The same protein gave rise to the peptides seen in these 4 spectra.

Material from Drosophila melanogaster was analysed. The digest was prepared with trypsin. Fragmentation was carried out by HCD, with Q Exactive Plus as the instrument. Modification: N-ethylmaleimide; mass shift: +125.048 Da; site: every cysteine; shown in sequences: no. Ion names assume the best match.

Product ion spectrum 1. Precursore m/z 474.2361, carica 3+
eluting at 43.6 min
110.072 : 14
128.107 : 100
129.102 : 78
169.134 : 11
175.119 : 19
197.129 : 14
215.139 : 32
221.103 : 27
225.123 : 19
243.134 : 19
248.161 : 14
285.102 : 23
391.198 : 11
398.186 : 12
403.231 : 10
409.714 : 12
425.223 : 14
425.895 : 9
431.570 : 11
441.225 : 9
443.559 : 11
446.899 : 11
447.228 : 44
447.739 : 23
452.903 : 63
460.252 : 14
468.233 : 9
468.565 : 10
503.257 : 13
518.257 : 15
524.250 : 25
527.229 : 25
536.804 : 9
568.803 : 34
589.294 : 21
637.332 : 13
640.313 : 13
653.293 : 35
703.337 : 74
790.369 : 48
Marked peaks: 175.119 is y1, 524.250 is y4, 653.293 is y5, 391.198 is y6(2+), 447.739 is y7(2+), 568.803 is y9(2+), 637.332 is y10(2+), 425.223 is y10(3+), 285.102 is b2, 398.186 is b3, 527.229 is b4, 640.313 is b5, 460.252 is y4-CH4SO, 589.294 is y5-CH4SO, 503.257 is y8-H2O(2+), 536.804 is y9-CH4SO(2+), 221.103 is b2-CH4SO, 452.903 is parent-CH4SO(3+), 468.233 is parent-H2O(3+), 468.565 is parent-NH3(3+), 110.072 is immonium H
Candidate sequences:
- M[+15.9949]HLELKETM[+15.9949]TR (99%)

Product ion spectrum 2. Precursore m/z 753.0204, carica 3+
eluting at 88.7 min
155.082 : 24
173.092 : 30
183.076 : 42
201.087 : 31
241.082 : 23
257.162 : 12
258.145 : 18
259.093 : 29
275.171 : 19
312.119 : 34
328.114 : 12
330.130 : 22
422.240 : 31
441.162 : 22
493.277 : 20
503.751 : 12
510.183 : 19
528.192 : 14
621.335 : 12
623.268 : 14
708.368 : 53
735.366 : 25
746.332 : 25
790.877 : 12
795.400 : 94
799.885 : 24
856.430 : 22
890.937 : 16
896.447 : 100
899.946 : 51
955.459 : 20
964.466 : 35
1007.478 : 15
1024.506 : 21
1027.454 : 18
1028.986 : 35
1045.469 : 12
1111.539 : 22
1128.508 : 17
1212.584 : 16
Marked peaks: 275.171 is y2, 422.240 is y3, 493.277 is y4, 621.335 is y5, 708.368 is y6, 795.400 is y7, 896.447 is y8, 1024.506 is y9, 1111.539 is y10, 1212.584 is y11, 735.366 is y13(2+), 799.885 is y14(2+), 856.430 is y15(2+), 899.946 is y16(2+), 964.466 is y17(2+), 1028.986 is y18(2+), 201.087 is b2, 330.130 is b3, 1045.469 is b9, 257.162 is y2-H2O, 258.145 is y2-NH3, 1007.478 is y9-NH3, 503.751 is y9-H2O(2+), 790.877 is y14-H2O(2+), 890.937 is y16-H2O(2+), 955.459 is y17-H2O(2+), 183.076 is b2-H2O, 312.119 is b3-H2O, 441.162 is b4-H2O, 528.192 is b5-H2O, 1027.454 is b9-H2O, 1128.508 is b10-H2O, 173.092 is a2, 241.082 is int(EE-H2O), 259.093 is int(EE)
Candidate sequences:
- EAEESLEKETSQTSSQAFQK (99%)

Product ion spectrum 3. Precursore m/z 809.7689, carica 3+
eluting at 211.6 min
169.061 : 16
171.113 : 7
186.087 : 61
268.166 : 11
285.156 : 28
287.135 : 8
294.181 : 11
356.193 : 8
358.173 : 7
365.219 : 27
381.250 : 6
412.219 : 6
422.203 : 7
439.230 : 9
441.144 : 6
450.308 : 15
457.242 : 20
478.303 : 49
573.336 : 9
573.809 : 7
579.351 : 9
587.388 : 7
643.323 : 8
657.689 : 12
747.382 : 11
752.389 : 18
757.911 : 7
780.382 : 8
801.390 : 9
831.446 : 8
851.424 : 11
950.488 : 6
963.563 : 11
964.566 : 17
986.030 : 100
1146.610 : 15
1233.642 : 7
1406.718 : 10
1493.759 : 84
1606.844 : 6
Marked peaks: 643.323 is y4, 780.382 is y5, 851.424 is y6, 950.488 is y7, 1146.610 is y9, 573.809 is y9(2+), 1233.642 is y10, 1493.759 is y12, 747.382 is y12(2+), 1606.844 is y13, 186.087 is b2, 285.156 is b3, 356.193 is b4, 457.242 is b5, 986.030 is b19(2+), 169.061 is b2-NH3, 439.230 is b5-H2O, 171.113 is int(VA), 268.166 is int(PVA), 294.181 is int(PPV), 365.219 is int(PPVA), 381.250 is int(PVAI), 478.303 is int(PPVAI)
Candidate sequences:
- GQVATPPVAIPYSPVVAHWFYK (99%)

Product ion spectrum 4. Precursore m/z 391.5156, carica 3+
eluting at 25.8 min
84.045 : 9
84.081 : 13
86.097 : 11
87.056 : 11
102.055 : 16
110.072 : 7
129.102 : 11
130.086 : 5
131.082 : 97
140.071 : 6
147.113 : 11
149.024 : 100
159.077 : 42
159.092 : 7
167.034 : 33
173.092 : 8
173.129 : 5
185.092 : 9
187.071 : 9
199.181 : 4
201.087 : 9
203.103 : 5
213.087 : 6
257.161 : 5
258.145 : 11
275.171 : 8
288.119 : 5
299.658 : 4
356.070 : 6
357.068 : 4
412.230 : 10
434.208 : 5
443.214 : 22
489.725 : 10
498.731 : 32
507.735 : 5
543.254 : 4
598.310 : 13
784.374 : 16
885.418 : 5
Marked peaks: 147.113 is y1, 275.171 is y2, 412.230 is y3, 598.310 is y4, 299.658 is y4(2+), 784.374 is y6, 885.418 is y7, 443.214 is y7(2+), 507.735 is y8(2+), 543.254 is y9(2+), 159.077 is b2, 288.119 is b3, 129.102 is y1-H2O, 130.086 is y1-NH3, 257.161 is y2-H2O, 258.145 is y2-NH3, 434.208 is y7-H2O(2+), 498.731 is y8-H2O(2+), 131.082 is a2, 173.092 is int(AE-CO), 187.071 is int(GE), 201.087 is int(AE), 84.045 is immonium E-H2O, 84.081 is immonium K-NH3, 102.055 is immonium E, 110.072 is immonium H, 159.092 is immonium W
Candidate sequences:
- SAETGEWHQK (99%)

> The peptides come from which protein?
LD21067p (PAPLA1, Q9VLS7).